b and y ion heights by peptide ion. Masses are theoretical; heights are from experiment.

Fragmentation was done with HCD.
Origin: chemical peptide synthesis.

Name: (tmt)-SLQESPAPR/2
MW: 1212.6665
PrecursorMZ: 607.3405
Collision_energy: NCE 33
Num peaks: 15
175.119 24 y1
272.172 17 y2
317.202 28 b1
430.286 22 b2
440.262 24 y4
527.294 100 y5
558.345 25 b3
656.336 12 y6
687.387 77 b4
774.419 40 b5
784.395 13 y7
871.472 3 b6
897.479 13 y8
942.509 44 b7
1039.562 4 b8

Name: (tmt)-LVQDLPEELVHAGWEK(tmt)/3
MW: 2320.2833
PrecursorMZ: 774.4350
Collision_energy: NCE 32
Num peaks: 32
343.254 12 b1
376.276 22 y1
442.323 10 b2
478.761 77 y6²⁺
505.318 23 y2
528.295 11 y7²⁺
570.381 6 b3
584.837 5 y8²⁺
649.359 5 y9²⁺
685.408 42 b4
691.398 20 y3
748.419 100 y4
751.924 41 b11²⁺
762.406 10 y11²⁺
787.443 26 b12²⁺
798.492 85 b5
815.954 13 b13²⁺
818.948 9 y12²⁺
819.456 90 y5
876.462 1 y13²⁺
908.993 3 b14²⁺
940.491 2 y14²⁺
956.515 43 y6
973.515 3 b15²⁺
990.025 3 y15²⁺
1024.588 9 b7
1055.583 8 y7
1153.630 24 b8
1168.668 2 y8
1266.714 19 b9
1365.783 29 b10
1523.806 2 y11

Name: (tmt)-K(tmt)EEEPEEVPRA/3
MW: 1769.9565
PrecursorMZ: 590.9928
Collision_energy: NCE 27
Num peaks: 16
294.218 8 b1²⁺
343.209 8 y3
358.739 22 b2²⁺
399.211 11 y7²⁺
423.260 27 b3²⁺
442.277 35 y4
487.782 100 b4²⁺
536.308 4 b5²⁺
571.320 19 y5
600.829 34 b6²⁺
665.351 69 b7²⁺
714.885 31 b8²⁺
797.415 27 y7
926.458 7 y8
974.556 3 b4
1055.500 3 y9

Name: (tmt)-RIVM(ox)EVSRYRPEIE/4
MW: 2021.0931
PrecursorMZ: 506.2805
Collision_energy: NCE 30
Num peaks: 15
148.060 100 y1
193.639 19 b1²⁺
261.145 25 y2
299.716 6 b3²⁺
406.239 39 b8³⁺
437.755 50 b5²⁺
481.756 19 y7²⁺
487.240 8 y4
512.627 53 b10³⁺
525.272 8 y8²⁺
574.807 75 y9²⁺
587.993 36 b12³⁺
639.328 42 y10²⁺
712.846 50 y11²⁺
806.404 17 y6

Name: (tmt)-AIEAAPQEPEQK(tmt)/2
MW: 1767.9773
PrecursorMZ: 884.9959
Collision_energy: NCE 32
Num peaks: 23
301.207 36 b1
376.276 21 y1
414.291 29 b2
504.334 21 y2
542.795 6 y7²⁺
543.334 48 b3
578.314 1 y8²⁺
614.371 65 b4
633.377 3 y3
685.408 100 b5
730.430 78 y4
782.461 2 b6
859.472 12 y5
910.520 7 b7
987.531 4 y6
1039.562 21 b8
1084.584 72 y7
1155.621 15 y8
1226.658 11 y9
1265.657 3 b10
1355.700 8 y10
1393.716 2 b11
1468.785 4 y11